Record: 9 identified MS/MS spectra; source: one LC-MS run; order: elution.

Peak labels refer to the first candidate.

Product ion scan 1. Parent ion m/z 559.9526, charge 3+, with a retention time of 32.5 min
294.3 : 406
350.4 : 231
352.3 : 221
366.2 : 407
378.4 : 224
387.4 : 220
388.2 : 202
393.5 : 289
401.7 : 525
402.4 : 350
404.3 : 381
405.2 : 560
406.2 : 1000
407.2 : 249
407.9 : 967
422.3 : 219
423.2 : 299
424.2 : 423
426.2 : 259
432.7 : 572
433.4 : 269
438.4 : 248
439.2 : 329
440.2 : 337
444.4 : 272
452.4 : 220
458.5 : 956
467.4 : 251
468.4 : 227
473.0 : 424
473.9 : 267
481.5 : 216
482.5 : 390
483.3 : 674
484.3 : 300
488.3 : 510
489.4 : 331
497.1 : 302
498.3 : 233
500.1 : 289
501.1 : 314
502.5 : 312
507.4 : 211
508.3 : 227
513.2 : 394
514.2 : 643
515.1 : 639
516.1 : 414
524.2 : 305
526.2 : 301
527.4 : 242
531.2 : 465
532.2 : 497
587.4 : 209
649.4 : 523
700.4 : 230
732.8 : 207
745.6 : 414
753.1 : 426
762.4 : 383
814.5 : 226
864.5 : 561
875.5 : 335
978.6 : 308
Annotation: {"y3": 452.4, "y7": 864.5, "y7++": 432.7, "y8": 978.6, "b3": 294.3, "b5": 488.3, "b6": 587.4, "b7": 700.4, "b8": 814.5, "b8++": 407.9, "b10++": 500.1}
Candidates, best first:
#1 HGVGHVLNPSEVNYR	0.98
Molecular formula: C73H112N24O22
Explained intensity: 19%

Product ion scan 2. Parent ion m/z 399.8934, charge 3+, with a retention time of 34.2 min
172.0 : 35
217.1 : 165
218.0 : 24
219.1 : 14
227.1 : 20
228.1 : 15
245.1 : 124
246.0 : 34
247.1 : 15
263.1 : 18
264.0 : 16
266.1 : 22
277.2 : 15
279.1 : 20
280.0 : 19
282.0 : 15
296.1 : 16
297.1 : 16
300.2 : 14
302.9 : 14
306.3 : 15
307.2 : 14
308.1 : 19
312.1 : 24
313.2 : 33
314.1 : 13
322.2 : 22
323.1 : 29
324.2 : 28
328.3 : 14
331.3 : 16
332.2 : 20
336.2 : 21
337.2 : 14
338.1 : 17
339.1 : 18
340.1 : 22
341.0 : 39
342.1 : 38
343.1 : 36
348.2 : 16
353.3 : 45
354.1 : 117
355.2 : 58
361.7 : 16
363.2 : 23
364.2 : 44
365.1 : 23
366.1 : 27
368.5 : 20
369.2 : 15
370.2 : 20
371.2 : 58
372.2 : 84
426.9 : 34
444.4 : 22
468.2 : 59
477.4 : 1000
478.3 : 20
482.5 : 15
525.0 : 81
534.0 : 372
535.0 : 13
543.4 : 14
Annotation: {"y4": 444.4, "y9++": 477.4, "y10++": 534.0, "b2": 245.1, "y10-H2O++": 525.0, "a2": 217.1}
Candidates, best first:
#1 MITGDHVLIAK	0.99
Molecular formula: C53H92N14O15S
Explained intensity: 54%

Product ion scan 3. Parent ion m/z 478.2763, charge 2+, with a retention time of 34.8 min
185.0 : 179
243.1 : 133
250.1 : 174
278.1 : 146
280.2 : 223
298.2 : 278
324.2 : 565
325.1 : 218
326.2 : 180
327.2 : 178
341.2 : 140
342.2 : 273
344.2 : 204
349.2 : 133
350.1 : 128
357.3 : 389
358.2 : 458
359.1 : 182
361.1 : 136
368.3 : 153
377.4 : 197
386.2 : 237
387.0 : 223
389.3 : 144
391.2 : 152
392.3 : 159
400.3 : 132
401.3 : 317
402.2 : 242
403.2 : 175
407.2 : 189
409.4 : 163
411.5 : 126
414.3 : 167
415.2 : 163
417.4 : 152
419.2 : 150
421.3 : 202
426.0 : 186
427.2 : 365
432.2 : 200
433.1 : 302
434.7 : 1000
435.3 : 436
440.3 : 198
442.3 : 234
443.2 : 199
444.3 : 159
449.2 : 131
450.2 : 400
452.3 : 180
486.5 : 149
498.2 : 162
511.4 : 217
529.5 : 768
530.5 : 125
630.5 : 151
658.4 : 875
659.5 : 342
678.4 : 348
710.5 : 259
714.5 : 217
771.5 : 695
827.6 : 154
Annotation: {"y3": 357.3, "y5": 529.5, "y6": 658.4, "y7": 771.5, "y8++": 434.7, "b2": 185.0, "b3": 298.2, "b4": 427.2, "b5": 498.2, "y4-H2O": 440.3, "y5-H2O": 511.4, "b3-H2O": 280.2, "b7-H2O": 678.4, "y5 M+1": 530.5, "y6 M+1": 659.5}
Candidates, best first:
#1 SPLEATPLK	0.99
Molecular formula: C43H74N10O14
Explained intensity: 38%
Organism: Trypanosoma cruzi

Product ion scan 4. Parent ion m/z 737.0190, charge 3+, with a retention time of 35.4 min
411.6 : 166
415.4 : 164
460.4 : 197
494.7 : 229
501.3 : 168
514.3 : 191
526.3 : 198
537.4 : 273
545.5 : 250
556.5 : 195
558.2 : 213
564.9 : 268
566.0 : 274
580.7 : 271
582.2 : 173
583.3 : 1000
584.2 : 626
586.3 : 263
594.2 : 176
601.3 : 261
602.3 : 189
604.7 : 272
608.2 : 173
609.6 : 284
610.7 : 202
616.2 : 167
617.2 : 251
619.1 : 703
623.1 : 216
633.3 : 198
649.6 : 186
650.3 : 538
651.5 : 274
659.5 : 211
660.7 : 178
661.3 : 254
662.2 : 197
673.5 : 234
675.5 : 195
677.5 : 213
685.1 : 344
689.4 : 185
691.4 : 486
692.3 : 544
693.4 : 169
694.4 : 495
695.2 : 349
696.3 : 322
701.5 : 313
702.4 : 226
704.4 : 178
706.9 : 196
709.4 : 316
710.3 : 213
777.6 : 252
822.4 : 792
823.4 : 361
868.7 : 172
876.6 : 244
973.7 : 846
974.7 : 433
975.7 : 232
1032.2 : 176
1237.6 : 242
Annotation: {"y7": 777.6, "y8": 876.6, "y9": 973.7, "y13++": 694.4, "b5": 586.3, "b7": 822.4, "b8++": 460.4, "b11++": 619.1, "b19++": 1032.2, "b10-H2O++": 545.5, "b7 M+1": 823.4, "y9 M+1": 974.7}
Candidates, best first:
#1 GEDHFVHPSTEPVTAESIEK	0.90
Molecular formula: C96H145N25O35
Explained intensity: 27%
Organism: Trypanosoma cruzi

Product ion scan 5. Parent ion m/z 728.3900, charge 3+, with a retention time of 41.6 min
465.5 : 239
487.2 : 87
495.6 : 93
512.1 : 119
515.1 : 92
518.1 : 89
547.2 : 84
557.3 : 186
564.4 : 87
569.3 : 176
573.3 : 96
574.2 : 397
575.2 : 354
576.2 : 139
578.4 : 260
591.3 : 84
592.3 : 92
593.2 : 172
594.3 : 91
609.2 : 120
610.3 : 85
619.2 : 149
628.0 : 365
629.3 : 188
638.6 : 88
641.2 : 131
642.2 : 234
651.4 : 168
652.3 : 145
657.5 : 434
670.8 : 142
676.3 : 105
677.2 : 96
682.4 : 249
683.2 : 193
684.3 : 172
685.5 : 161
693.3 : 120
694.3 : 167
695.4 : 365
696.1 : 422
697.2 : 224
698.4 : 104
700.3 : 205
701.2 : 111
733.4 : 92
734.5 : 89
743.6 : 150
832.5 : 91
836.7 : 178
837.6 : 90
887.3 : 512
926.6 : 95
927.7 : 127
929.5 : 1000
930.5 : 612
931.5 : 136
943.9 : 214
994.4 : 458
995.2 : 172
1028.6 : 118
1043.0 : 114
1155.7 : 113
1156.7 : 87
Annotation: {"y6": 676.3, "y7": 733.4, "y8": 832.5, "y9": 929.5, "y10": 1028.6, "y10++": 515.1, "y14++": 743.6, "y16++": 836.7, "y17++": 887.3, "y18++": 943.9, "y19++": 994.4, "y20+++": 695.4, "b6": 569.3, "b9": 926.6, "b11": 1155.7, "b11++": 578.4, "b12++": 628.0, "y9 M+1": 930.5}
Candidates, best first:
#1 VPTLTGEVETKVPVGTQQGDK	0.99
Molecular formula: C94H159N25O34
Explained intensity: 41%
Organism: Trypanosoma cruzi

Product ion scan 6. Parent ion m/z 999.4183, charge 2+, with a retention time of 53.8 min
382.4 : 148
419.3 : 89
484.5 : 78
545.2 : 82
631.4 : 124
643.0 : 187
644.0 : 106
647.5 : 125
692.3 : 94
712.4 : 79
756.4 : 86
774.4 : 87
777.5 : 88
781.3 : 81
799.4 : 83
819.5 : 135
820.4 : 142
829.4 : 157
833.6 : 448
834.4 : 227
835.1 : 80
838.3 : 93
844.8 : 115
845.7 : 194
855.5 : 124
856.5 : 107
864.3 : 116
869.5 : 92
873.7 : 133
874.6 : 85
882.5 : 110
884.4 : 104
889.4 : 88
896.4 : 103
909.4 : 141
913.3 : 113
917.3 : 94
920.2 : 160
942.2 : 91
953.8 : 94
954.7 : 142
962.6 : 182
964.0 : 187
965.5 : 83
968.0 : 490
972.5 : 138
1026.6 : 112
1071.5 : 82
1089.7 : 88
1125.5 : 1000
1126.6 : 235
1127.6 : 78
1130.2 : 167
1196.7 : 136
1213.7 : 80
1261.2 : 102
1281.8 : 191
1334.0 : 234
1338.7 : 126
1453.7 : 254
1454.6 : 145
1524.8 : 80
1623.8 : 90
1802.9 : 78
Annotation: {"y5": 647.5, "y7": 833.6, "y8": 962.6, "y9": 1125.5, "y11": 1281.8, "y12": 1338.7, "y13": 1453.7, "y14": 1524.8, "y15++": 844.8, "b4": 545.2, "b7": 774.4, "b8": 873.7, "b7-H2O": 756.4, "b8-H2O": 855.5, "y7 M+1": 834.4, "b8 M+1": 874.6, "y9 M+1": 1126.6, "y13 M+1": 1454.6}
Candidates, best first:
#1 YFYADGGVYEGEWNDGR	0.99
Molecular formula: C91H116N22O30
Explained intensity: 40%
Organism: Trypanosoma cruzi

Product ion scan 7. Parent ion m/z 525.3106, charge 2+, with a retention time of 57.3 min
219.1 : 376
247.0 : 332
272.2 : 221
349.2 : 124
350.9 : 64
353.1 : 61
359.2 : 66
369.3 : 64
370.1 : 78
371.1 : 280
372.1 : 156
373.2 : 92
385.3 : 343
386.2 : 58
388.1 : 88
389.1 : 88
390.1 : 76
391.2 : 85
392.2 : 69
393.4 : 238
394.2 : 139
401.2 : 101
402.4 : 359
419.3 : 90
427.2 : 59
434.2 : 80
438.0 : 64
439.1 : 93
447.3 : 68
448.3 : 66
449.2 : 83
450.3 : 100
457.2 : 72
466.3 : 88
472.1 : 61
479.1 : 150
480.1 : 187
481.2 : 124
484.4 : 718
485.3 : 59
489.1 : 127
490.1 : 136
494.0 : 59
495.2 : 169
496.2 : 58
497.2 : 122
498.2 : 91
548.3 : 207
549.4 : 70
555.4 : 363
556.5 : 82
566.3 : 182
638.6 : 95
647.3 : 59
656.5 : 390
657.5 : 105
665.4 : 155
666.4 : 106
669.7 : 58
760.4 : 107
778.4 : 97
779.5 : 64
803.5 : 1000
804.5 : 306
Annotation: {"y2": 272.2, "y3": 385.3, "y4": 484.4, "y5": 555.4, "y6": 656.5, "y7": 803.5, "y7++": 402.4, "b2": 247.0, "b3": 394.2, "b4": 495.2, "b5": 566.3, "b6": 665.4, "b7": 778.4, "b5-H2O": 548.3, "b6-H2O": 647.3, "b7-H2O": 760.4, "a2": 219.1, "y3 M+1": 386.2, "y4 M+1": 485.3, "b4 M+1": 496.2, "b5-H2O M+1": 549.4, "y5 M+1": 556.5, "y6 M+1": 657.5, "y7 M+1": 804.5}
Candidates, best first:
#1 FVFTAVLPR	0.99
Molecular formula: C52H80N12O11
Explained intensity: 60%
Organism: Trypanosoma cruzi

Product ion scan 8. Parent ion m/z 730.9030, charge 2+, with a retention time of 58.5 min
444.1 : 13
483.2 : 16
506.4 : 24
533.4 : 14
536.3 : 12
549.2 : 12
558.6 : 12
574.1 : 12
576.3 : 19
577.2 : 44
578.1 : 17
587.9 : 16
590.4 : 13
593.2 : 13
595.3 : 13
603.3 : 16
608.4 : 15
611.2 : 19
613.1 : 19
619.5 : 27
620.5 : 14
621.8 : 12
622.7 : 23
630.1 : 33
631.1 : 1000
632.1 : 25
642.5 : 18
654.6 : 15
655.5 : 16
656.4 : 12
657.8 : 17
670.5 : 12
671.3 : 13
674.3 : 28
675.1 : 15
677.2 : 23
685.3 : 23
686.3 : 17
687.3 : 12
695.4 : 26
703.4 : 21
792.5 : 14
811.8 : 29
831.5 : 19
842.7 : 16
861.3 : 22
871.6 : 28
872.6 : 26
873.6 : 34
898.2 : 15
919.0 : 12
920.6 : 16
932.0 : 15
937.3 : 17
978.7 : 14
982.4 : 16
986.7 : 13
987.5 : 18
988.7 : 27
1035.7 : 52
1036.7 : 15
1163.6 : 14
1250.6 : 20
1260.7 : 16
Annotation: {"y4": 506.4, "y5": 619.5, "y9": 1035.7, "y11++": 631.1, "y5 M+1": 620.5, "y9 M+1": 1036.7}
Candidates, best first:
#1 LSPQGFLVLTEEK	0.99
Molecular formula: C67H109N15O21
Explained intensity: 52%
Organism: Trypanosoma cruzi

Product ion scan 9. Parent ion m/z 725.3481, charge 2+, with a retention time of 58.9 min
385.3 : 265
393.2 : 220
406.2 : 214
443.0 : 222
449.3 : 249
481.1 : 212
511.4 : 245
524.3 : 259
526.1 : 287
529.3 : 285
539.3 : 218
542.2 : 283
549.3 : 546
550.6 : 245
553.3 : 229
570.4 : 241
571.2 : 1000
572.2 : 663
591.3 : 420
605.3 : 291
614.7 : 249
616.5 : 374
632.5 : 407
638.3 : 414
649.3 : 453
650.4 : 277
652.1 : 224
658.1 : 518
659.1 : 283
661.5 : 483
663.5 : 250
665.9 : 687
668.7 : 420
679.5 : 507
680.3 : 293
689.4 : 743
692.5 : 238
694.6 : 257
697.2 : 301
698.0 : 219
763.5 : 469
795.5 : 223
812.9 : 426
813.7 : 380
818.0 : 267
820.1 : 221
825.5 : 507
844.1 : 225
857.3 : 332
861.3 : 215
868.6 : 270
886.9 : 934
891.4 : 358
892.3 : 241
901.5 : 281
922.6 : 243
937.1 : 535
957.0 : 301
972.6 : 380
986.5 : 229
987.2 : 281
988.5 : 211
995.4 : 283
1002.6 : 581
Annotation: {"y5": 549.3, "y7": 825.5, "y8": 972.6, "y10++": 632.5, "b7": 901.5, "b8": 988.5}
Candidates, best first:
#1 DAYQFLYSVSEK	0.90
Molecular formula: C67H96N14O22
Explained intensity: 10%
Organism: Trypanosoma cruzi

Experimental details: Species sampled: Trypanosoma cruzi Dm28c. Sample conditions: strain: Dm28c; genotype: wild type. Cleaved with trypsin. Data were collected on LTQ Orbitrap XL ETD. Fragment tolerance: 0.5 m/z.